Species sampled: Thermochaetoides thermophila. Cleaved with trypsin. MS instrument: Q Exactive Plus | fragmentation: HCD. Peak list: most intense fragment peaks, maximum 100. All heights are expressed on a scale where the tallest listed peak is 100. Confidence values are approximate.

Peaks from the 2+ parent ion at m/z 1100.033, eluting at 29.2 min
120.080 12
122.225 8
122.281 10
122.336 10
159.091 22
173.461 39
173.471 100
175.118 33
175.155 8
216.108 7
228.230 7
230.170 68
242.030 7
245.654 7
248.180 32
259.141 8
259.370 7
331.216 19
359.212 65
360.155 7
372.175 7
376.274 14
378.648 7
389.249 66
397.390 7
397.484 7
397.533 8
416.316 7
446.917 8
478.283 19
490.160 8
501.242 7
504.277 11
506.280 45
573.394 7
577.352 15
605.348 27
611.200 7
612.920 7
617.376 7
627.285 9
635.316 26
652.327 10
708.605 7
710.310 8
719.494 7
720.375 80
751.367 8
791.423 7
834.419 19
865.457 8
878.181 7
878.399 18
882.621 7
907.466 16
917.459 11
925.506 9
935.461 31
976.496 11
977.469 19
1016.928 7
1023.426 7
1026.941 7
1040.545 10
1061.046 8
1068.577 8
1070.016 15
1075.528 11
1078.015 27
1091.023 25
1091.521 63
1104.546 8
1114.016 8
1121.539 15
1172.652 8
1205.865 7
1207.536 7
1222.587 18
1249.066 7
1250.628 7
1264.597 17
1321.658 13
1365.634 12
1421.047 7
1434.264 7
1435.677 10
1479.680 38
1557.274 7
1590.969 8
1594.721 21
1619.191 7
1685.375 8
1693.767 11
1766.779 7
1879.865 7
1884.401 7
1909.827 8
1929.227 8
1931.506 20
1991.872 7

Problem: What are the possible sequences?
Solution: [+229.1629]-EFVDNTWTVNEMDITR
Confidence: high, 99%

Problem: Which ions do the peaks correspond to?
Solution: 175.118 is y1, 389.249 is y3, 504.277 is y4, 635.316 is y5, 878.399 is y7, 977.469 is y8, 1264.597 is y10, 1365.634 is y11, 1479.680 is y12, 1594.721 is y13, 1693.767 is y14, 359.212 is b1, 506.280 is b2, 605.348 is b3, 720.375 is b4, 834.419 is b5, 935.461 is b6, 1121.539 is b7, 1222.587 is b8, 1321.658 is b9, 259.141 is y2-NH3, 917.459 is b6-H2O, 331.216 is a1, 478.283 is a2, 577.352 is a3, 907.466 is a6, 1091.023 is parent-H2O(2+), 1091.521 is parent-NH3(2+), 360.155 is int MDI, 490.160 is int NEMD, 501.242 is int WTVN, 120.080 is immonium F, 159.091 is immonium W, 230.170 is cleaved tag